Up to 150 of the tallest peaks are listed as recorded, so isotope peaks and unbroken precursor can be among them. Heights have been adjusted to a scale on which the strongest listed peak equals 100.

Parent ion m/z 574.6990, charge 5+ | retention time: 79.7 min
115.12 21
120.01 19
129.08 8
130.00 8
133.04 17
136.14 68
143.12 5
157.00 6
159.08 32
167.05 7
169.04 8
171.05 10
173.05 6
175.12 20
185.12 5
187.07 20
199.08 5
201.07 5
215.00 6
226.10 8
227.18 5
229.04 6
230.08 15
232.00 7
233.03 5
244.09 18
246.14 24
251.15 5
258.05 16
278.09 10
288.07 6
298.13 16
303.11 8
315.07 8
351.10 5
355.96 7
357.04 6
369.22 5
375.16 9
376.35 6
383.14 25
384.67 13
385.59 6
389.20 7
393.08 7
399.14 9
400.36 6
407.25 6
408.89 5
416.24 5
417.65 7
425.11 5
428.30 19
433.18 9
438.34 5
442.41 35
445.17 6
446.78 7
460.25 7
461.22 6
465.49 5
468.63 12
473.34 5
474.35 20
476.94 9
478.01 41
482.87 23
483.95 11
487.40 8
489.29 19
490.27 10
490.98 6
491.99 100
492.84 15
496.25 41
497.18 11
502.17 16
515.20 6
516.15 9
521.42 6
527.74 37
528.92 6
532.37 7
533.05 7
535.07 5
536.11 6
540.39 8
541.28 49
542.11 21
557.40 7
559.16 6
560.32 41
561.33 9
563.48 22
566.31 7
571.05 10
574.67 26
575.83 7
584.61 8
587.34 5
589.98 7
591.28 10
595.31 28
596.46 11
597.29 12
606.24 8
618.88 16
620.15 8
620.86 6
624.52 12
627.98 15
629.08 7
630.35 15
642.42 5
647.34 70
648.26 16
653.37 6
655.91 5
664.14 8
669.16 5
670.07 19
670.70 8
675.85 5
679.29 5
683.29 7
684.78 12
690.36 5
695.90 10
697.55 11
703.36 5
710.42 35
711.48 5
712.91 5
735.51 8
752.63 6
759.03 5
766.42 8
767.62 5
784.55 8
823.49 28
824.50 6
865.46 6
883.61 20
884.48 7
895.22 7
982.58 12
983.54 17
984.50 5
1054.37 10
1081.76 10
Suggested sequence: MKRPALSVVVPC[Carbamidomethyl]YNEAAC[Carbamidomethyl]LDVLHAR [99%]
Formula: C124H205N37O35S3
Cleavages seen: 18 of 24
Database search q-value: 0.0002
Measured neutral mass: 2868.459 Da
Residues the ladder does not order: M1-R3, P4-L6, S7-V8, P11-C12
Assigned peaks: 136.14 immonium Y, 175.12 y1, 246.14 y2, 298.13 y5^2+, 383.14 y3, 416.24 b3, 442.41 b8^2+, 491.99 b9^2+, 496.25 y4, 497.18 y4 13C, 527.74 y9^2+, 541.28 b10^2+, 563.48 y10^2+, 566.31 b5-18, 595.31 y5, 596.46 y5 13C, 627.98 y11^2+, 670.07 b12^2+, 684.78 y12^2+, 697.55 b6, 710.42 y6, 711.48 y6 13C, 823.49 y7, 824.50 y7 13C, 883.61 b8, 884.48 b8 13C, 982.58 b9, 983.54 y8, 984.50 y8 13C, 1081.76 b10

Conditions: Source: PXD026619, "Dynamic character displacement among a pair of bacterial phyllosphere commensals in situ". The study's record names Rhizobium sp. Leaf68 and Sphingomonas sp. Leaf257. Digested with trypsin. MS/MS on Orbitrap Fusion, fragmentation by HCD. Low-resolution MS/MS; allow 0.5 m/z on fragment masses.